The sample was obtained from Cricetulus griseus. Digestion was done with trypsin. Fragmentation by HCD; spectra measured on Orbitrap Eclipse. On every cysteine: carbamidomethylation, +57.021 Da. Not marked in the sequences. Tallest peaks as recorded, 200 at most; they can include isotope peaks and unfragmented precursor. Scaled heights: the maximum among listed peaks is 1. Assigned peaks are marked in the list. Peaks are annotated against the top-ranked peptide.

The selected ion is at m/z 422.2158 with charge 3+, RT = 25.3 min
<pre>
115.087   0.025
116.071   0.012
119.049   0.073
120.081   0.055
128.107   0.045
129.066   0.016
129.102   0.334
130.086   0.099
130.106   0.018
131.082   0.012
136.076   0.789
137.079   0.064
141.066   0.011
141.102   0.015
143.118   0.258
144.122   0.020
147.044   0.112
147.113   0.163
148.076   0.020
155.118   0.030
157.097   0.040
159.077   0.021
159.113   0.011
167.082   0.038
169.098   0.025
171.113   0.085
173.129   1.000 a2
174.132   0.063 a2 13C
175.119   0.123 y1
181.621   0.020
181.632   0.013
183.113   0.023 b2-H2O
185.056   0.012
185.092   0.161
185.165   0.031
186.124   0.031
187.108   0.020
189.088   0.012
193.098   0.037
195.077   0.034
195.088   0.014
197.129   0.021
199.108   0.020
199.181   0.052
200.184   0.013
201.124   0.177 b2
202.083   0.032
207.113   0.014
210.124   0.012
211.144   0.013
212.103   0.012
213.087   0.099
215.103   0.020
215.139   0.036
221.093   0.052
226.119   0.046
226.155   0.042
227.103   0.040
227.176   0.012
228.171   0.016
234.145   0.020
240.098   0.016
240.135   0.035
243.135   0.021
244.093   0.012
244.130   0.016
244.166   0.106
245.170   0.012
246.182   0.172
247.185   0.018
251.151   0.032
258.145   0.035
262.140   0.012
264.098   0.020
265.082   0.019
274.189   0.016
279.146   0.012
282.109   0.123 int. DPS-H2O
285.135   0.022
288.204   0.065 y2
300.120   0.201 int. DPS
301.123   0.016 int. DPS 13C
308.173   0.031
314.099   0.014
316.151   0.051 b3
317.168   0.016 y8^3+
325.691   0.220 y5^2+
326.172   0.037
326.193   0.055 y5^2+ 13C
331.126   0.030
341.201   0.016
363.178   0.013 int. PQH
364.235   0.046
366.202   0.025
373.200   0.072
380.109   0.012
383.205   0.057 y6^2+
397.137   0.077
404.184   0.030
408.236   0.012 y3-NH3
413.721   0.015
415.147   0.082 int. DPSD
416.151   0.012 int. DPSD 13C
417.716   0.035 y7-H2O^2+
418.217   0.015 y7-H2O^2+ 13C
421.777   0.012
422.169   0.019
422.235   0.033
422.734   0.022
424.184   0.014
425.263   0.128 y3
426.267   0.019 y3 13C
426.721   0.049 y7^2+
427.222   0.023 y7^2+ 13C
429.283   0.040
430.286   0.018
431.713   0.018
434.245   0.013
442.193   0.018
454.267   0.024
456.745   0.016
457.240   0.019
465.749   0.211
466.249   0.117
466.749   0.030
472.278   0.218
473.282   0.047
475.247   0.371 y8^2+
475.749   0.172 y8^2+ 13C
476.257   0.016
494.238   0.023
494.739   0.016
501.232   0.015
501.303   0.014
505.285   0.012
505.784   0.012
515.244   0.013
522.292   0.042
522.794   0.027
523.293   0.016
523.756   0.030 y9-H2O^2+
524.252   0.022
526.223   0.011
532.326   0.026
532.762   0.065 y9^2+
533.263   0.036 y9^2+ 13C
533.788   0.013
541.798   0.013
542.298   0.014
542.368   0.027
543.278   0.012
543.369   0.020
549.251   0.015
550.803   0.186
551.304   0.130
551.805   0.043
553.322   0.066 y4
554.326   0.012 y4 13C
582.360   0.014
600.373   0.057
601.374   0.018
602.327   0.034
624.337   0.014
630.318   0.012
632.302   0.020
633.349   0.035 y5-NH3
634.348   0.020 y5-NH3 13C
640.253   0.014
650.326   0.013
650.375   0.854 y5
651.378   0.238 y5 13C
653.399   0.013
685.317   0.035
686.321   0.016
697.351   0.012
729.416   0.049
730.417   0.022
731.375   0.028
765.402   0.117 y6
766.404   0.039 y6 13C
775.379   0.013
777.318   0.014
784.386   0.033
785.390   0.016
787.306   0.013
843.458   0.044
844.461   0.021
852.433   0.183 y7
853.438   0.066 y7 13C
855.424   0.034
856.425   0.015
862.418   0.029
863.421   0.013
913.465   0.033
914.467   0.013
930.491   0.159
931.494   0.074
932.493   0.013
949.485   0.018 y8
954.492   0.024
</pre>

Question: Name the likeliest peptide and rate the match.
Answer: {"TVDPSDPQHLR": "99%"}
Looks chimeric with: YGISNEKPEVK [z=3] - y1 147.113, b2 221.093, y2 246.182, y4 472.278, y5 600.373, y6 729.416, y7 843.458, y8 930.491